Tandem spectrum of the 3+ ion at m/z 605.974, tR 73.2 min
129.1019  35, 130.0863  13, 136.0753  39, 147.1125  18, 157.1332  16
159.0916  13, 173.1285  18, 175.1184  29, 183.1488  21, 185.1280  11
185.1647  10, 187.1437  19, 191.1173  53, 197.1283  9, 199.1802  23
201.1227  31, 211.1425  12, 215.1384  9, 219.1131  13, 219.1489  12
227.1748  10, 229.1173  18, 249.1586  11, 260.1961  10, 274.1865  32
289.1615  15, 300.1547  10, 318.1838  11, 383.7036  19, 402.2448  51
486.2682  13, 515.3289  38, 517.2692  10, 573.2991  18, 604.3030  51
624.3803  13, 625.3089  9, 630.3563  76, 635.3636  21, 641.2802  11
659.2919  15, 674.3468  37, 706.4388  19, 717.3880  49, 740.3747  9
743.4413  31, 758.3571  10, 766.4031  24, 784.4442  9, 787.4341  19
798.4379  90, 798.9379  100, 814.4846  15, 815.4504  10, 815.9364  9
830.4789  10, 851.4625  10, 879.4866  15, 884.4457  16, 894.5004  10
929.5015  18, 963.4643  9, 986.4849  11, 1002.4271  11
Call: ADKADGTVEDALDILNR - 99%
Chemical formula: C75H126N22O30 | Bond coverage: 10 of 16 | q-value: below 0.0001 | Residues the ladder does not order: A1-T7
Assigned peaks:
129.1019  35 "?", 130.0863  13 "?", 136.0753  39 "?", 147.1125  18 "?", 157.1332  16 "?"
159.0916  13 "?", 173.1285  18 "?", 175.1184  29 "y1", 183.1488  21 "?", 185.1280  11 "?"
185.1647  10 "?", 187.1437  19 "?", 191.1173  53 "?", 197.1283  9 "?", 199.1802  23 "?"
201.1227  31 "?", 211.1425  12 "?", 215.1384  9 "?", 219.1131  13 "?", 219.1489  12 "?"
227.1748  10 "?", 229.1173  18 "?", 249.1586  11 "?", 260.1961  10 "?", 274.1865  32 "?"
289.1615  15 "y2", 300.1547  10 "internal DAL", 318.1838  11 "?", 383.7036  19 "?", 402.2448  51 "y3"
486.2682  13 "?", 515.3289  38 "y4", 517.2692  10 "?", 573.2991  18 "?", 604.3030  51 "?"
624.3803  13 "?", 625.3089  9 "?", 630.3563  76 "y5", 635.3636  21 "?", 641.2802  11 "b7-H2O"
659.2919  15 "b7", 674.3468  37 "?", 706.4388  19 "?", 717.3880  49 "?", 740.3747  9 "?"
743.4413  31 "y6", 758.3571  10 "b8", 766.4031  24 "?", 784.4442  9 "?", 787.4341  19 "?"
798.4379  90 "?", 798.9379  100 "?", 814.4846  15 "y7", 815.4504  10 "?", 815.9364  9 "?"
830.4789  10 "?", 851.4625  10 "?", 879.4866  15 "?", 884.4457  16 "?", 894.5004  10 "?"
929.5015  18 "y8", 963.4643  9 "?", 986.4849  11 "?", 1002.4271  11 "b10"

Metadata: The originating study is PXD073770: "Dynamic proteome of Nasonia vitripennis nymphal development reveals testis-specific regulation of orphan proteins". Material from Nasonia vitripennis was analysed. Proteins were digested with trypsin. The instrument used was Q Exactive HF.